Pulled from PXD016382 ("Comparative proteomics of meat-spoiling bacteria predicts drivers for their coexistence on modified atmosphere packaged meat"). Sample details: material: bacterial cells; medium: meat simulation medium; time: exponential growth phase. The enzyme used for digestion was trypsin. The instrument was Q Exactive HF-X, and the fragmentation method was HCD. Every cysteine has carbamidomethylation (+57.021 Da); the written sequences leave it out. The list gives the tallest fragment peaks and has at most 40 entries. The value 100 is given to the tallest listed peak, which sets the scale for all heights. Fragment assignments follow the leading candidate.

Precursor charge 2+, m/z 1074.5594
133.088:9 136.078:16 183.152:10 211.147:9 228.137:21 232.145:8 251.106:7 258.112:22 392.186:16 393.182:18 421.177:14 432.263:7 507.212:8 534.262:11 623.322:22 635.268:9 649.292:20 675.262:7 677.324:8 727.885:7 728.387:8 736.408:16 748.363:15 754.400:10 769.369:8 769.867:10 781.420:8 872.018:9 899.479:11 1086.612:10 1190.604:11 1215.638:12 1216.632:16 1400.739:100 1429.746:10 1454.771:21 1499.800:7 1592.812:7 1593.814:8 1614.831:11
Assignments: 623.322 y6, 736.408 y7, 899.479 y8, 1190.604 y10, 1400.739 y12, 1499.800 y13, 1614.831 y14, 258.112 b3, 421.177 b4, 534.262 b5, 649.292 b6, 748.363 b7, 393.182 a4, 183.152 internal PL-CO, 211.147 internal PL, 228.137 internal LGG, 392.186 internal DYL, 507.212 internal DYLD, 136.078 immonium Y
Peptide: AADYLDVPLYQYLGGFNTK
Estimated confidence: 90%
Chemical formula: C101H146N22O30; Calculated mass: 2147.0575 Da; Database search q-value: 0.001; Observed mass: 2147.104 Da; Specificity: one end was not made by the enzyme